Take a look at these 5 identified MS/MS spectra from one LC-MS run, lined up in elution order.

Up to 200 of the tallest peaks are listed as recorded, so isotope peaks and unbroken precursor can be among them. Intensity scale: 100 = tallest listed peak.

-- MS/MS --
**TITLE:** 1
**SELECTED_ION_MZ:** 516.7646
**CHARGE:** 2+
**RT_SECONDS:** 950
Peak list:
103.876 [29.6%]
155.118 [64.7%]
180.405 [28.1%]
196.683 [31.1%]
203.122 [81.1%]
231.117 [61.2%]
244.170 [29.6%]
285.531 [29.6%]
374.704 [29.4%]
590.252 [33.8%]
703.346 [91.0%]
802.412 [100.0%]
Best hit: VMVICENPK
Posterior probability: 0.99
Explained peaks:
m/z 203.12: a2
m/z 231.12: b2
m/z 244.17: y2
m/z 590.25: y5
m/z 703.35: y6
m/z 802.41: y7

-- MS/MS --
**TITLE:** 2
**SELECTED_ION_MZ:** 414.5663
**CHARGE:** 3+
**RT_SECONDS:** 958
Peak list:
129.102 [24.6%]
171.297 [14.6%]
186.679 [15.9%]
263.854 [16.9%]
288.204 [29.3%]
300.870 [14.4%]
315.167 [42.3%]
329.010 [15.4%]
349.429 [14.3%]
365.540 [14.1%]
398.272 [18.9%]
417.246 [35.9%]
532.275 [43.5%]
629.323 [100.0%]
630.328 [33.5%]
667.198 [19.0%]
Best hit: KVGINTPDELR
Posterior probability: 0.99
Explained peaks:
m/z 288.20: y2
m/z 315.17: y5++
m/z 398.27: b4
m/z 417.25: y3
m/z 532.28: y4
m/z 629.32: y5
m/z 630.33: y5 iso1

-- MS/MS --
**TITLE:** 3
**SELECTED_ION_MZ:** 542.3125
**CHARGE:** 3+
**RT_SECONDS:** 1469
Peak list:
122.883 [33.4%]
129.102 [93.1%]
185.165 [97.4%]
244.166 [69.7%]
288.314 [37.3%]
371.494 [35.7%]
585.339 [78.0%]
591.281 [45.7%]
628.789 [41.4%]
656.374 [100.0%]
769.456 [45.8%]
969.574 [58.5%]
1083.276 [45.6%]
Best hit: VLEDAKSLIAGGVQPK
Posterior probability: 0.90
Explained peaks:
m/z 129.10: y1-H2O
m/z 185.17: a2
m/z 244.17: y2
m/z 585.34: y6
m/z 656.37: b6
m/z 769.46: y8
m/z 969.57: b9

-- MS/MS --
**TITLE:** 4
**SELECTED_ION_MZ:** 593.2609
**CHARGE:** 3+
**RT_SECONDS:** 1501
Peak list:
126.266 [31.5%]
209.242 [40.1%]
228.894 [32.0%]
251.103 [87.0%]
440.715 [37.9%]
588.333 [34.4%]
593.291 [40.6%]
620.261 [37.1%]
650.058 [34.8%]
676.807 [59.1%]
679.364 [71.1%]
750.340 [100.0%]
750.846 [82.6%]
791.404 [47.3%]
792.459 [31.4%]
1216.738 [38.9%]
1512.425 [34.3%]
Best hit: DYFLEDDYEQERR
Posterior probability: 0.90
Explained peaks:
m/z 251.10: a2
m/z 440.72: y6++
m/z 620.26: y9++
m/z 676.81: y10++
m/z 750.34: y11++
m/z 750.85: y11++ iso1

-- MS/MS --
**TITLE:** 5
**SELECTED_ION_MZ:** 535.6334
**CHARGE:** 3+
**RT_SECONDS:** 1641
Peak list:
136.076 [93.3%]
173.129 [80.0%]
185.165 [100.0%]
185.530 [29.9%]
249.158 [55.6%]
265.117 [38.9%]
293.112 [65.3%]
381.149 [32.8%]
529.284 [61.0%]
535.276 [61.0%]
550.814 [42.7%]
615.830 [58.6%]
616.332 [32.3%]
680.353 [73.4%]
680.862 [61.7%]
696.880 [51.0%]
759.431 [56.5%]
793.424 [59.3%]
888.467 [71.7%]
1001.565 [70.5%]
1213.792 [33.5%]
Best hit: IVYEVLEEEKVVR
Posterior probability: 0.90
Explained peaks:
m/z 136.08: imm Y
m/z 185.17: a2
m/z 265.12: int(YE-CO)
m/z 293.11: int(YE)
m/z 550.81: y9++
m/z 696.88: y11++
m/z 759.43: y6
m/z 888.47: y7
m/z 1001.57: y8

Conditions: The sample comes from Eubacterium maltosivorans. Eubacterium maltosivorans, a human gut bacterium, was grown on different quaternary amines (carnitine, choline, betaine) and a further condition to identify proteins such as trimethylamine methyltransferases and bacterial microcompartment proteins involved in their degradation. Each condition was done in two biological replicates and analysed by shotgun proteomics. Sample conditions: material: cells; medium: basal medium with 2.5 g/L peptone and 2.5 g/L yeast extract; time: late exponential phase. Digestion of the proteins employed trypsin. For these measurements the instrument was Orbitrap Exploris 480 and fragmentation was done by HCD.